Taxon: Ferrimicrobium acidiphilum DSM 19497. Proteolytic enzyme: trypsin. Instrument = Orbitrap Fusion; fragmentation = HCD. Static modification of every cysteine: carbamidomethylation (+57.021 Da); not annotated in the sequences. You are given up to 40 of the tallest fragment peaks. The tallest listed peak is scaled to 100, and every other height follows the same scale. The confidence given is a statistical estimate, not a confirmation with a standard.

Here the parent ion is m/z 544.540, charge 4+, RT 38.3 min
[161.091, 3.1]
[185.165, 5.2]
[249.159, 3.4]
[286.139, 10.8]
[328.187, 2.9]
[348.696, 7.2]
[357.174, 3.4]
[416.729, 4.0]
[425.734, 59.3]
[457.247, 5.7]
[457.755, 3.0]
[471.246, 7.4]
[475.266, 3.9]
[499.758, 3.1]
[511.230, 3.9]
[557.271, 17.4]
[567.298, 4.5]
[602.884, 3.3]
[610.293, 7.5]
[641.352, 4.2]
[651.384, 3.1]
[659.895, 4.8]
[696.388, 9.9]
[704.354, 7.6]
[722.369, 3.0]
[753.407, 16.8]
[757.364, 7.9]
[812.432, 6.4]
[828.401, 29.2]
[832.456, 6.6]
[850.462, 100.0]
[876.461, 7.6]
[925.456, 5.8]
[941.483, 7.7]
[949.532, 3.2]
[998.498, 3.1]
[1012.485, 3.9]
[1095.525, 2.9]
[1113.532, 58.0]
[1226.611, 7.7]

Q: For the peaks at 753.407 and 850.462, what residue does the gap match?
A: The gap comes to 97.055. The residue that fits is proline (P), residue mass 97.053.

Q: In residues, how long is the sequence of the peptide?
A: The peptide is 21 residues long.

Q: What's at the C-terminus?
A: Lysine, symbol K.

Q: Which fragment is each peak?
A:
  696.388 y6
  348.696 y6++
  753.407 y7
  850.462 y8
  425.734 y8++
  949.532 y9
  475.266 y9++
  511.230 b5
  610.293 b6
  757.364 b7
  828.401 b8
  941.483 b9
  471.246 b9++
  998.498 b10
  499.758 b10++
  1113.532 b11
  557.271 b11++
  1226.611 b12
  1095.525 b11-H2O
  161.091 a2
  286.139 internal-IGD
  328.187 internal-DIV
  357.174 internal-AIGD
  567.298 internal-PGPMLA

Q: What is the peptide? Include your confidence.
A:
  TSNAHVFAIGDIVPGPMLAHK (99%)

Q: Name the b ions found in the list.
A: b5, b6, b7, b8, b9, b10, b11 and b12.

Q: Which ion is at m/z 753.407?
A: m/z 753.407 is y7: the last 7 residues (GPMLAHK), charge 1+.

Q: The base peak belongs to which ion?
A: m/z 850.462: y8, the last 8 residues (PGPMLAHK), charge 1+.